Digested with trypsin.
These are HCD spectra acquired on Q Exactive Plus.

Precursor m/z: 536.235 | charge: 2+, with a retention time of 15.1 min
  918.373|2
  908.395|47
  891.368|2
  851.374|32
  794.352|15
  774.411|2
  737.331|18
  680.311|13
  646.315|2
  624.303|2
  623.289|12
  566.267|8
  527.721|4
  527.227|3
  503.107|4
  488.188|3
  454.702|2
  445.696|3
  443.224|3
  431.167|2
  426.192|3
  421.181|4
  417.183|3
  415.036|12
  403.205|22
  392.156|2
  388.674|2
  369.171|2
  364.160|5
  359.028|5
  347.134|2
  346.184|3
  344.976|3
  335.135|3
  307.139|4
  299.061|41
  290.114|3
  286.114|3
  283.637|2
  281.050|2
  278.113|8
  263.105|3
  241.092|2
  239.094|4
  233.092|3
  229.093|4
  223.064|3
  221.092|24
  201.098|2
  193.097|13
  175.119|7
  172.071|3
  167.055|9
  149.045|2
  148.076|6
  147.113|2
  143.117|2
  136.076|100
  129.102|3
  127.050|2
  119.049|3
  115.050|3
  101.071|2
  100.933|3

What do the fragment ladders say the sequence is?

Since the precursor at m/z 536.235 has charge 2+, its neutral mass is 1070.455 Da.

Start at 19.018 (water plus a proton) and follow the y series from the C-terminus:
y1 175.119: +156.101 = R
y3 346.184: +171.065 = possibly G + N (order not shown)
y4 403.205: +57.021 = G
y5 566.267: +163.062 = Y
y6 623.289: +57.022 = G
y7 680.311: +57.022 = G
y8 737.331: +57.020 = G
y9 794.352: +57.021 = G
y10 851.374: +57.022 = G
y11 908.395: +57.021 = G
From the final y ion to the full peptide (MH+): 163.07 = Y

Stepping through the b ions from the N-terminus, beginning from a proton (1.007):
b2 221.092: +220.085 = possibly G + Y (order not shown)
b3 278.113: +57.021 = G
b4 335.135: +57.022 = G
b5 392.156: +57.021 = G

These steps get as far as YGGGGGGYG(171.065 Da)R, leaving the gaps open.

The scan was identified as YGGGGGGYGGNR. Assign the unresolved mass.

The gap of 171.065 is GN, calculated 171.064.
Peptide mass: 1070.453 Da (calculated).

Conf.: 99%
Assignments: 115.050 = int. GG | 136.076 = immonium Y | 172.071 = int. GN | 175.119 = y1 | 193.097 = a2 | 221.092 = b2 | 229.093 = int. GGN | 278.113 = b3 | 307.139 = a4 | 335.135 = b4 | 346.184 = y3 | 364.160 = a5 | 369.171 = y8 2+ | 392.156 = b5 | 403.205 = y4 | 426.192 = y10 2+ | 431.167 = b6-H2O | 454.702 = y11 2+ | 488.188 = b7-H2O | 527.227 = parent-H2O 2+ | 527.721 = parent-NH3 2+ | 566.267 = y5 | 623.289 = y6 | 680.311 = y7 | 737.331 = y8 | 794.352 = y9 | 851.374 = y10 | 891.368 = y11-NH3 | 908.395 = y11